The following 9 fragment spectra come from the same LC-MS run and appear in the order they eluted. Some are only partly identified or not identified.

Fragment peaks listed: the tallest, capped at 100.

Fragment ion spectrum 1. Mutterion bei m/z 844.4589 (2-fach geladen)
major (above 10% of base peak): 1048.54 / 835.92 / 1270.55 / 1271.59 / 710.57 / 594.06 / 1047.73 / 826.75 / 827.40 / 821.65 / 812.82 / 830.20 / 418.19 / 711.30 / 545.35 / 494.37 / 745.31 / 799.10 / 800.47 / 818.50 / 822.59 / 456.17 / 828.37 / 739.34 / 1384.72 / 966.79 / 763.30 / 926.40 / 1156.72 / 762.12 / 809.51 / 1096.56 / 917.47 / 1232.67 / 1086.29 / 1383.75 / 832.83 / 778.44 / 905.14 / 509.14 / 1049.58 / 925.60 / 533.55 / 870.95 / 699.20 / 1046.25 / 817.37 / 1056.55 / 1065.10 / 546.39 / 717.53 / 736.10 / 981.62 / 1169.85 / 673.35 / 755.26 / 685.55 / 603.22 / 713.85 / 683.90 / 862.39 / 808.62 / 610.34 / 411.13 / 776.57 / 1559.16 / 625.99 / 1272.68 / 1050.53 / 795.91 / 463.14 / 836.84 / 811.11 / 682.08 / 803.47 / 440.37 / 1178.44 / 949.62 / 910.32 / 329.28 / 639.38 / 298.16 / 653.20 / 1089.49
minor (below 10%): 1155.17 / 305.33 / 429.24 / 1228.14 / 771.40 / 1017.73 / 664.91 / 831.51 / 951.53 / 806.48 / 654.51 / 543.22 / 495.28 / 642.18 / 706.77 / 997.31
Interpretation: VTVRPGESVMVN[Deamidated]ISAK
Chance of being right: 0.99
Monoisotopic mass: 1686.8975 Da
Cleavages seen: 8 of 15
From protein: IgGFc-binding protein (FCGBP, Q9Y6R7)
Stretches of unproven order: V1-R4, P5-G6, V11-N12, S14-K16
Annotation: b_12 = 1270.55, b_12 isotope = 1271.59, y_4 = 418.19, y_7-H2O = 745.31, b_4 = 456.17, b_7 = 739.34, y_7 = 763.30, y_12 = 1232.67, b_13 = 1383.75, b_9 = 925.60, b_10 = 1056.55, y_8 = 862.39, b_6 = 610.34

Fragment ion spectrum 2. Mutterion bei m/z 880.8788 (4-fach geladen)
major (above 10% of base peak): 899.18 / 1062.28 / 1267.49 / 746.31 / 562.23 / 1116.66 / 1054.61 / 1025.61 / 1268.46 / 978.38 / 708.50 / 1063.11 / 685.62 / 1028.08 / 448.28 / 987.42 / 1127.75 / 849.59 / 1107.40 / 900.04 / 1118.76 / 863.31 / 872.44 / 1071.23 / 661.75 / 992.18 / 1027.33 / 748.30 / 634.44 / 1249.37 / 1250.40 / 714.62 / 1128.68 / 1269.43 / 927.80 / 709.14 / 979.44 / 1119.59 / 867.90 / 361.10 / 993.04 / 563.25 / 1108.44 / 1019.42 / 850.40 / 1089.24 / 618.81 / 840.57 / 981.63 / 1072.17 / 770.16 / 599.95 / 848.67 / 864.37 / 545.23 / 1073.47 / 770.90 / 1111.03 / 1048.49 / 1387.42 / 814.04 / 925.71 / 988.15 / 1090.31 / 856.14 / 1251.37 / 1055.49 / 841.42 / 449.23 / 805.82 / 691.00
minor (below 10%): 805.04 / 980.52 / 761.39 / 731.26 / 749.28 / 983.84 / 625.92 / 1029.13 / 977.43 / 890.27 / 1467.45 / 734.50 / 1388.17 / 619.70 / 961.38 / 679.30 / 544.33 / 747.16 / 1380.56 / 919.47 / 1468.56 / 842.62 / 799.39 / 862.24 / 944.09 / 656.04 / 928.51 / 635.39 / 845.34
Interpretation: THTN[Deamidated]ISESHPN[Deamidated]ATFSAVGEASIC[Carbamidomethyl]EDDWNSGER
Chance of being right: 0.75
Annotation: b_17²⁺ = 899.18, y_10 = 1267.49, y_5 = 562.23, y_10 isotope = 1268.46, y_8 = 978.38, b_20³⁺ = 685.62, y_4 = 448.28, b_27³⁺ = 987.42, b_22²⁺ = 1127.75, b_16²⁺ = 849.59, y_9 = 1107.40, y_7 = 863.31, b_21²⁺ = 1071.23, b_19³⁺ = 661.75, b_19²⁺ = 992.18, y_6 = 748.30, y_10²⁺ = 634.44, y_8 isotope = 979.44, y_3 = 361.10, y_5 isotope = 563.25, y_9 isotope = 1108.44, y_7 isotope = 864.37, y_5-NH3 = 545.23, b_15²⁺ = 814.04, y_4 isotope = 449.23, y_11²⁺ = 691.00, y_6-NH3 = 731.26, y_6 isotope = 749.28, y_12 = 1467.45, y_12²⁺ = 734.50, y_8-NH3 = 961.38, y_5-H2O = 544.33, y_11 = 1380.56, y_12 isotope = 1468.56, y_7-H2O = 845.34

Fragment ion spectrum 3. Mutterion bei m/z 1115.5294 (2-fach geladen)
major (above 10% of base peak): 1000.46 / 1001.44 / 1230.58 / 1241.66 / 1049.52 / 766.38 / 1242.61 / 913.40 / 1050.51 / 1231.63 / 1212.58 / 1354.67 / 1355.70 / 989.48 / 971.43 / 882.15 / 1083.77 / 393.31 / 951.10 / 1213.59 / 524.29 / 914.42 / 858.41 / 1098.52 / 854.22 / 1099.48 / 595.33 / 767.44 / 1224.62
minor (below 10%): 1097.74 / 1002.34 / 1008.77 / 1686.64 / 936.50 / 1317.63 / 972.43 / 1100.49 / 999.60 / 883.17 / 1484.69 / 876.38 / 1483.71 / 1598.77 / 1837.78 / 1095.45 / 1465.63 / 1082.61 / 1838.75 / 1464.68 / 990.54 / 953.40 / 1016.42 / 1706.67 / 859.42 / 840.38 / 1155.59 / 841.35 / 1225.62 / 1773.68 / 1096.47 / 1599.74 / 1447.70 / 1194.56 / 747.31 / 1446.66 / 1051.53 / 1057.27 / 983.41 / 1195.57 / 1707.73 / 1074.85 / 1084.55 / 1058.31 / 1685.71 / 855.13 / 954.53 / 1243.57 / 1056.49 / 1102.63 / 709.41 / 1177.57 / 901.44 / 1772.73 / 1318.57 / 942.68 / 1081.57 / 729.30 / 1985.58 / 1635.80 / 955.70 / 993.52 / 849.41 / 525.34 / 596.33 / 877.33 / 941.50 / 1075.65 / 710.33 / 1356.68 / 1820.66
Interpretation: TLN[Deamidated]QSSDELQLSM[Oxidation]GNAMFVK
Chance of being right: 0.70
Also possible: TLNQ[Deamidated]SSDELQLSM[Oxidation]GNAMFVK - 0.25
The peaks do not settle the modification site.
From protein: Alpha-1-antichymotrypsin (SERPINA3, P01011)
Annotation (best match): y_9 = 1000.46, y_9 isotope = 1001.44, b_11 = 1230.58, y_11 = 1241.66, y_7 = 766.38, y_11 isotope = 1242.61, y_8 = 913.40, b_11 isotope = 1231.63, b_11-H2O = 1212.58, y_12 = 1354.67, y_12 isotope = 1355.70, b_9 = 989.48, b_9-H2O = 971.43, y_3 = 393.31, y_17²⁺ = 951.10, y_4 = 524.29, y_8 isotope = 914.42, b_8-H2O = 858.41, y_5 = 595.33, y_7 isotope = 767.44, y_11-NH3 = 1224.62, y_18²⁺ = 1008.77, b_12 = 1317.63, y_18-H2O²⁺ = 999.60, y_13 isotope = 1484.69, b_8 = 876.38, y_13 = 1483.71, y_14 = 1598.77, b_17 = 1837.78, y_10-H2O = 1095.45, y_13-H2O = 1465.63, b_17 isotope = 1838.75, b_13 = 1464.68, b_9 isotope = 990.54, b_16 = 1706.67, y_11-NH3 isotope = 1225.62, y_14 isotope = 1599.74, b_13-NH3 = 1447.70, b_7 = 747.31, b_13-H2O = 1446.66, y_9-NH3 = 983.41, b_16 isotope = 1707.73, y_15 = 1685.71, y_6 = 709.41, y_16 = 1772.73, b_12 isotope = 1318.57, b_7-H2O = 729.30, b_15 = 1635.80, y_4 isotope = 525.34, y_5 isotope = 596.33, b_8 isotope = 877.33

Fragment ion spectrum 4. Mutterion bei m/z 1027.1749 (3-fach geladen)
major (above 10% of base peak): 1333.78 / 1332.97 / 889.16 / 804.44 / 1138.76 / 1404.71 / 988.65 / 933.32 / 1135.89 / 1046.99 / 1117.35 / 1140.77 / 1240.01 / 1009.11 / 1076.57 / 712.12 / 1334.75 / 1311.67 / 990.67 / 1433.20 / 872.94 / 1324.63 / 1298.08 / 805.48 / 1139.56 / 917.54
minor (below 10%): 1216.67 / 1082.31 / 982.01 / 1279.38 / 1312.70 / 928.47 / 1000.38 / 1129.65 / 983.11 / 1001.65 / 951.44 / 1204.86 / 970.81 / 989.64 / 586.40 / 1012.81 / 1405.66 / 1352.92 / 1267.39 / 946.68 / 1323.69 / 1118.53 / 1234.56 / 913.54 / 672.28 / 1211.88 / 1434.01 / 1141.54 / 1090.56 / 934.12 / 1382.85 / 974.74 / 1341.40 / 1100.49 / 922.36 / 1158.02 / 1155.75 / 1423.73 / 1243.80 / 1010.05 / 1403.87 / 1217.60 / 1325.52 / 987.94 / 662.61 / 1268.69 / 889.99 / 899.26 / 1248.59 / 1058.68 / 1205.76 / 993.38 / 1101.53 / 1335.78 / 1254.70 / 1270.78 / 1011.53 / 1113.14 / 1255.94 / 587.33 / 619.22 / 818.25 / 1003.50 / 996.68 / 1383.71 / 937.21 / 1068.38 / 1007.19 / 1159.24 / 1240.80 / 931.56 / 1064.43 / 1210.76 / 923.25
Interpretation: VAAEDWKKGDTFSCMVGHEALPLAFTQK
Chance of being right: 0.99
Monoisotopic mass: 3078.4943 Da
Cleavages seen: 11 of 27
From protein: Immunoglobulin heavy constant alpha 1 (IGHA1, P01876)
Stretches of unproven order: V1-D5, G9-D10, T11-V16, H18-E19, P22-A24, F25-K28
Annotation: y_7 = 804.44, b_21²⁺ = 1138.76, y_9 = 988.65, y_21²⁺ = 1140.77, y_20²⁺ = 1076.57, y_12 = 1311.67, y_18²⁺ = 990.67, y_23²⁺ = 1298.08, y_7 isotope = 805.48, y_8 = 917.54, b_24²⁺ = 1279.38, y_12 isotope = 1312.70, b_8 = 928.47, b_21-H2O²⁺ = 1129.65, y_22²⁺ = 1204.86, y_9 isotope = 989.64, b_6 = 672.28, y_11 = 1254.70

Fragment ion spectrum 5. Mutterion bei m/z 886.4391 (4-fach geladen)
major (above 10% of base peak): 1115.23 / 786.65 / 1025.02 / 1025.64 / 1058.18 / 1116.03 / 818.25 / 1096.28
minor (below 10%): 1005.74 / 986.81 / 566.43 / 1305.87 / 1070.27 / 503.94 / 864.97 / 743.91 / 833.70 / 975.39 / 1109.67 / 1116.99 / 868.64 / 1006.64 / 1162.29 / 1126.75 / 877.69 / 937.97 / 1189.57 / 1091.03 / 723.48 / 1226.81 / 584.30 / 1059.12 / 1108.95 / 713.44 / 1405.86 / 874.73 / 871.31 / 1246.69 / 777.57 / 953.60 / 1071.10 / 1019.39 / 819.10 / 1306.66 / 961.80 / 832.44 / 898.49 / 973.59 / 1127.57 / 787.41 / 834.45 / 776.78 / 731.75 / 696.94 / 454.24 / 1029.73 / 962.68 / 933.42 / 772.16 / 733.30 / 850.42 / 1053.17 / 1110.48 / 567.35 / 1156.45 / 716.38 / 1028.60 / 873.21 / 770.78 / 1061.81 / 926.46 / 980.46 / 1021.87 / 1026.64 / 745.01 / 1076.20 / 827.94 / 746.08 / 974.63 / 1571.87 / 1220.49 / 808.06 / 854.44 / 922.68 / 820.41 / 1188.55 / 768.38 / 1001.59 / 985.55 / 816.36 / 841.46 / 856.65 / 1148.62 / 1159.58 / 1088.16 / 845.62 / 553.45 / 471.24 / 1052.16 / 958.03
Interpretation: SLGNVN[Deamidated]FTVSAEALESQELC[Carbamidomethyl]GTEVPSVPEHGRK
Chance of being right: 0.60
Also possible: SLGN[Deamidated]VNFTVSAEALESQELC[Carbamidomethyl]GTEVPSVPEHGRK - 0.25; SLGNVNFTVSAEALESQELC[Carbamidomethyl]GTEVPSVPEHGRK selected as M+1 - 0.05
From protein: Alpha-2-macroglobulin (A2M, P01023)
Annotation (best match): y_31³⁺ = 1115.23, y_28³⁺ = 1025.02, y_29³⁺ = 1058.18, y_22³⁺ = 818.25, y_30³⁺ or b_21-NH3²⁺ = 1096.28, y_18²⁺ = 1005.74, y_24²⁺ = 1305.87, y_21²⁺ = 1162.29, y_20²⁺ = 1126.75, y_6 = 723.48, y_22²⁺ = 1226.81, y_26²⁺ = 1405.86, b_8 = 834.45, b_5-NH3 = 454.24, b_9 = 933.42, b_7 = 733.30

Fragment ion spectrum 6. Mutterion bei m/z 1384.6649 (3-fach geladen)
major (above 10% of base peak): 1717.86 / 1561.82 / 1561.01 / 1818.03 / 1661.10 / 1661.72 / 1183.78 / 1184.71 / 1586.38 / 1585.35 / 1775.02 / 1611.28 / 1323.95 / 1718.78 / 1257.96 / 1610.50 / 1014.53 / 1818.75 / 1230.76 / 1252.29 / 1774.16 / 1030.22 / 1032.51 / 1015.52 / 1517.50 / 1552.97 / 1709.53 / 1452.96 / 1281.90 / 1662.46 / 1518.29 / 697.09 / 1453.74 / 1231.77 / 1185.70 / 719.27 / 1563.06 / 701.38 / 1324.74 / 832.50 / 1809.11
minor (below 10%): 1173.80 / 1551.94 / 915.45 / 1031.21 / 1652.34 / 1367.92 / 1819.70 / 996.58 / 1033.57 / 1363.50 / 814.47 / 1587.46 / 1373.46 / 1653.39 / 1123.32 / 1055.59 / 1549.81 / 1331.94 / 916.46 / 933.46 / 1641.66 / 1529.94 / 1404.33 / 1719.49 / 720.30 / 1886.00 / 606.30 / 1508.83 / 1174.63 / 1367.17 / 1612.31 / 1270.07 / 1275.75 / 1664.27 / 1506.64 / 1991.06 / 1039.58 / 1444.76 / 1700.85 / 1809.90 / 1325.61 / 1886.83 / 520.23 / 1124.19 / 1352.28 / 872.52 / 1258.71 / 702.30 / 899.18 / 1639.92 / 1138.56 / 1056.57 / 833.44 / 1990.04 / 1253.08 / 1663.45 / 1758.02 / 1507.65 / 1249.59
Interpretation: YFAHSILTVSEEEWNTGETYTCVVAHEALPNRVTER
Chance of being right: 0.99
Monoisotopic mass: 4150.9695 Da
Cleavages seen: 15 of 35
From protein: Immunoglobulin heavy constant mu (IGHM, P01871)
Stretches of unproven order: Y1-A3, H4-S5, W14-N15, G17-E18, T19-C22, A25-E27, A28-R36
Annotation: y_27²⁺ = 1561.01, y_29²⁺ = 1661.10, y_23²⁺ = 1323.95, y_33³⁺ = 1257.96, y_28²⁺ = 1610.50, b_9-H2O = 1014.53, y_31²⁺ = 1774.16, y_18²⁺ = 1030.22, b_9 = 1032.51, y_26²⁺ = 1517.50, y_25²⁺ = 1452.96, b_22²⁺ = 1281.90, y_12²⁺ = 697.09, b_6 = 719.27, b_6-H2O = 701.38, b_7 = 832.50, y_21²⁺ = 1173.80, y_27-H2O²⁺ = 1551.94, b_8-H2O = 915.45, b_9 isotope = 1033.57, b_7-H2O = 814.47, y_20²⁺ = 1123.32, y_9 = 1055.59, b_8 = 933.46, b_6 isotope = 720.30, y_33²⁺ = 1886.00, b_5 = 606.30, b_13 = 1506.64, b_6-H2O isotope = 702.30, y_9 isotope = 1056.57, b_7 isotope = 833.44, b_13 isotope = 1507.65

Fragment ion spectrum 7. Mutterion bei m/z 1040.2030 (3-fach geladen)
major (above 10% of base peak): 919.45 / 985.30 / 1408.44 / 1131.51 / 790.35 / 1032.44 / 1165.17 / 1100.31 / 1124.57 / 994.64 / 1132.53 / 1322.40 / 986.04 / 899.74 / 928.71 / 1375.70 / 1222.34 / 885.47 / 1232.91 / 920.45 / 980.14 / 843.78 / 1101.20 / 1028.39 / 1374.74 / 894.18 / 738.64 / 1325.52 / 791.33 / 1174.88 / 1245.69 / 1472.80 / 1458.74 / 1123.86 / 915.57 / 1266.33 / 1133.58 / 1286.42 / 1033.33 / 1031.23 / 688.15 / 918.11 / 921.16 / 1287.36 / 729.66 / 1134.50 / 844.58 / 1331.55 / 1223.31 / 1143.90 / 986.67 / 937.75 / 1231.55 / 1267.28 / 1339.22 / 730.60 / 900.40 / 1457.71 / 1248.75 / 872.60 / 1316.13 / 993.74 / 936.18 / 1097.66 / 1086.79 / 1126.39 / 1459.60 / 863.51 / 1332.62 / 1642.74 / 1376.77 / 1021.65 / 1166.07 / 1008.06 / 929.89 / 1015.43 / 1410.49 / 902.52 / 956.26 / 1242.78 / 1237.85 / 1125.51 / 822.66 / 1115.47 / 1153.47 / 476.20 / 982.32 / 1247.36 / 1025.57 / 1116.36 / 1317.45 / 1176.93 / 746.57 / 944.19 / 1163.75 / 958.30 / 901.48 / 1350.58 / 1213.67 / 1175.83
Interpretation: no peptide assigned

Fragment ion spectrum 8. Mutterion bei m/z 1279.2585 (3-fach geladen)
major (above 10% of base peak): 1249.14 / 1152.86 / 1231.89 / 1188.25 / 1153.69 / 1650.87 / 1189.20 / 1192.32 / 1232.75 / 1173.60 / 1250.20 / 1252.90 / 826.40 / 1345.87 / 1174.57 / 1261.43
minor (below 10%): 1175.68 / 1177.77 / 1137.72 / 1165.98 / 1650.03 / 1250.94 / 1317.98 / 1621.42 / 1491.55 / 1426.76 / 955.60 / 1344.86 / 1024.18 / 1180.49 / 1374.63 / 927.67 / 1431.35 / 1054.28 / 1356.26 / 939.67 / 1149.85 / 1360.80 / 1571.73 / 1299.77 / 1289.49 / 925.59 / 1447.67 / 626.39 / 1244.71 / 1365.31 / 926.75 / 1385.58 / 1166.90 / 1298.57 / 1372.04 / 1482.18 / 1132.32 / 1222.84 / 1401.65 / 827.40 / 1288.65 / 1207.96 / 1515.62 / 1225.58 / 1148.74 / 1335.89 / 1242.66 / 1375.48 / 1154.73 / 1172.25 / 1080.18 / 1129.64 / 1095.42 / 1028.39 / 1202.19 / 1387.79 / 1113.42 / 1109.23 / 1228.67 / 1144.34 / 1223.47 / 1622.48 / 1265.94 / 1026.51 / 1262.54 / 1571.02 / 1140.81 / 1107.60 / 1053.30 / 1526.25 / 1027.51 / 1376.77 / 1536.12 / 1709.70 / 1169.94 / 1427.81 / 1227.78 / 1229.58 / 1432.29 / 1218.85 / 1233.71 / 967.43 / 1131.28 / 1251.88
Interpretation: FN[Deamidated]FQGTC[Carbamidomethyl]EYLLSAPC[Carbamidomethyl]HGPPLGAEN[Deamidated]FTVTVANEHR
Chance of being right: 0.55
Also possible: FNFQ[Deamidated]GTC[Carbamidomethyl]EYLLSAPC[Carbamidomethyl]HGPPLGAEN[Deamidated]FTVTVANEHR - 0.30
The peaks do not settle the modification site.
From protein: IgGFc-binding protein (FCGBP, Q9Y6R7)
Annotation (best match): y_21²⁺ = 1152.86, y_23²⁺ = 1231.89, y_22²⁺ = 1188.25, y_32³⁺ = 1192.32, y_10 = 1173.60, y_7 = 826.40, b_10 = 1261.43, b_21-NH3²⁺ or b_21-H2O²⁺ = 1165.98, y_30²⁺ = 1650.03, y_29²⁺ = 1621.42, y_19²⁺ = 1024.18, b_11 = 1374.63, y_8 = 925.59, y_5 = 626.39, y_7 isotope = 827.40, y_11 = 1288.65, b_11 isotope = 1375.48, y_9 = 1026.51, b_10 isotope = 1262.54

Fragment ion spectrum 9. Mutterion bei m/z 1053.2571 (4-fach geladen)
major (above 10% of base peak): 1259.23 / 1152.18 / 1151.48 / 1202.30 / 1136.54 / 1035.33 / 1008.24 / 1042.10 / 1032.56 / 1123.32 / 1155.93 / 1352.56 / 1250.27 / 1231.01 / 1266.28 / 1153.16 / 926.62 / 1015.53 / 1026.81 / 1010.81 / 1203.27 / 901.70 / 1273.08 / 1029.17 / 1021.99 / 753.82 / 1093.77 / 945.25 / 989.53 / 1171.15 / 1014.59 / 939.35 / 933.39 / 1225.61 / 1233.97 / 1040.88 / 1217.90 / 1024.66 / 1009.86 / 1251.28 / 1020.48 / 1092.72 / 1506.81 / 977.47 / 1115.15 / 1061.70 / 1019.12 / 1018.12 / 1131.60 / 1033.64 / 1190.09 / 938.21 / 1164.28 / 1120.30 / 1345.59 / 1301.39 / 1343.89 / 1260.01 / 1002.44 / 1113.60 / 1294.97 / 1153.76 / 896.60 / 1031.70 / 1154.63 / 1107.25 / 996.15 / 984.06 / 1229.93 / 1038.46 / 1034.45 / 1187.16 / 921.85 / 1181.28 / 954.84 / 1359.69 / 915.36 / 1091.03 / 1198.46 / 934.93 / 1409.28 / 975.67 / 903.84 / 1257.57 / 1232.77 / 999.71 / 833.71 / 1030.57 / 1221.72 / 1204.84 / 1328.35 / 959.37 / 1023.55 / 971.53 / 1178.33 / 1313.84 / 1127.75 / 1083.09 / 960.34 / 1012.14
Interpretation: YFAHSILTVSEEEWNTGQ[Deamidated]TYTC[Carbamidomethyl]VVAHEALPNRVTER selected as M+1
Chance of being right: 0.45
Also possible: YFAHSILTVSEEEWNTGETYTC[Carbamidomethyl]VVAHEALPNRVTER selected as M+1 - 0.20; YFAHSILTVSEEEWN[Deamidated]TGQTYTC[Carbamidomethyl]VVAHEALPNRVTER selected as M+1 - 0.05
Annotation (best match): y_22²⁺ = 1259.23, y_20²⁺ = 1151.48, y_21²⁺ = 1202.30, y_17²⁺ = 1008.24, b_9 = 1032.56, y_19²⁺ = 1123.32, y_23²⁺ = 1352.56, y_32³⁺ = 1231.01, y_16²⁺ = 926.62, b_9-H2O = 1014.59, b_8 = 933.39, b_13 = 1506.81, b_9 isotope = 1033.64, b_23²⁺ or b_12-H2O = 1359.69, b_24²⁺ = 1409.28

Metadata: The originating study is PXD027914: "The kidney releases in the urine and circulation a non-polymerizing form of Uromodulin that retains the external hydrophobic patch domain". Sampled organism(s): Homo sapiens. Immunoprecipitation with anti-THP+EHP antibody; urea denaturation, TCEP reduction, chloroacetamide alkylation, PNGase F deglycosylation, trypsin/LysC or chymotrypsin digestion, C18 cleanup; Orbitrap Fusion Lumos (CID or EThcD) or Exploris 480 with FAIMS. Sample details: method: Orbitrap Fusion Lumos, trypsin digest, CID. Enzyme used for proteolysis: trypsin. The peptide ions were fragmented by CID. Low-resolution MS/MS; allow 0.5 m/z on fragment masses.